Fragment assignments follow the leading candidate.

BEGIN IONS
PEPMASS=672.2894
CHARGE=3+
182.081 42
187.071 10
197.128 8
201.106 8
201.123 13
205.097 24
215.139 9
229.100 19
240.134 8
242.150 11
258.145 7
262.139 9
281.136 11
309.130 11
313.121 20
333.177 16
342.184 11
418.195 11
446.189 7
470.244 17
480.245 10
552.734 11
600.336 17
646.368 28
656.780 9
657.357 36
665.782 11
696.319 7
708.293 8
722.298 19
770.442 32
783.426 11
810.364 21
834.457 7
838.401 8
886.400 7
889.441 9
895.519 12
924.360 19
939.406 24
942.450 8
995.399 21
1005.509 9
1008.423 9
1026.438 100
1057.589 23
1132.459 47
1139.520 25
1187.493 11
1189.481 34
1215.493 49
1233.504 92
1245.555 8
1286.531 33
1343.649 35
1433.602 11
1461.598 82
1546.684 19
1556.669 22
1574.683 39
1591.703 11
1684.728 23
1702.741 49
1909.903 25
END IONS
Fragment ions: y1 (182.081), y2 (313.121), b4 (309.130), b5 (446.189), b9 (924.360), b10 (995.399), b11 (1132.459), b12 (1233.504), b13++ (665.782), b14 (1461.598), b15 (1574.683), b16 (1702.741), b12-H2O (1215.493), b13-H2O++ (656.780), b14-H2O++ (722.298), b15-H2O (1556.669), b16-H2O (1684.728), a4 (281.136), a5 (418.195), a14 (1433.602), a15 (1546.684), int DA (187.071), int PM-CO (201.106), int PM (229.100), int LQ (242.150), int PML (342.184), int PMLQ (470.244)
Sequence: GGGHHSFEDAHTPMLQMY
Confidence: 99%
Other candidates: none close
Elemental formula: C87H123N25O27S2
Theoretical neutral mass: 2013.8462 Da
Precursor error: +0.1 ppm
Intensity explained: 51%
Organism: Saccharomyces cerevisiae
Precursor neutral mass: 2013.846 Da
Order taken from the database: G1-H4, S6-D9

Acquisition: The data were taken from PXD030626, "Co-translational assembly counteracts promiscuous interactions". Species of origin: Saccharomyces cerevisiae. Sample conditions: material: affinity pull-down eluate. Digestion enzyme: trypsin. Data acquired on Orbitrap Fusion Lumos. The peak lists were processed by MaxQuant, which moves fragments of known charge to their 1+ m/z.